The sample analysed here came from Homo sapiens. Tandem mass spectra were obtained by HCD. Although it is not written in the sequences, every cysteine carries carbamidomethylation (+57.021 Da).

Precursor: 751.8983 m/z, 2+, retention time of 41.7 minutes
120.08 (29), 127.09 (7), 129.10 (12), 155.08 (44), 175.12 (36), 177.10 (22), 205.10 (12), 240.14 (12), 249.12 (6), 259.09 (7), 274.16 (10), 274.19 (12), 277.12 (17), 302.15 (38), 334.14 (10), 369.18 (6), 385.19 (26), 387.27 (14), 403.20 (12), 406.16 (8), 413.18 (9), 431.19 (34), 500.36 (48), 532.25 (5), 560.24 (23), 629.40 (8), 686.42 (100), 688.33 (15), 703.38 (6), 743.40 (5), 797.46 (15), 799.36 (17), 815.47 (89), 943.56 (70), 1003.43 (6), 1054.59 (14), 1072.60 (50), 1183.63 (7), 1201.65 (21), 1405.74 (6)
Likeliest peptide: PGFEEKEGELLVR
Reliability: high, 99%
Elemental formula: C67H107N17O22; Theoretical neutral mass: 1501.7777 Da; Share of listed intensity explained: 93%; From protein: Malonate--CoA ligase ACSF3, mitochondrial (ACSF3, Q4G176); Protein positions: 416-428; Organism: Homo sapiens; Neutral mass: 1501.782 Da
Identified fragments:
* 686.42 = y6
* 815.47 = y7
* 943.56 = y8
* 1072.60 = y9
* 500.36 = y4
* 155.08 = b2
* 302.15 = b3
* 175.12 = y1
* 431.19 = b4
* 120.08 = Imm-F
* 560.24 = b5
* 177.10 = int. GF-CO
* 1201.65 = y10
* 277.12 = int. FE
* 799.36 = b7-H2O
* 688.33 = b6
* 797.46 = y7-H2O
* 1054.59 = y9-H2O
* 387.27 = y3
* 274.19 = y2
* 205.10 = int. GF
* 403.20 = a4
* 334.14 = int. GFE
* 274.16 = a3
* 413.18 = b4-H2O
* 406.16 = int. FEE
* 629.40 = y5
* 259.09 = int. EE
* 127.09 = a2
* 1183.63 = y10-H2O
* 249.12 = int. FE-CO
* 1003.43 = b9
* 1405.74 = y12
* 703.38 = y12^2
* 532.25 = a5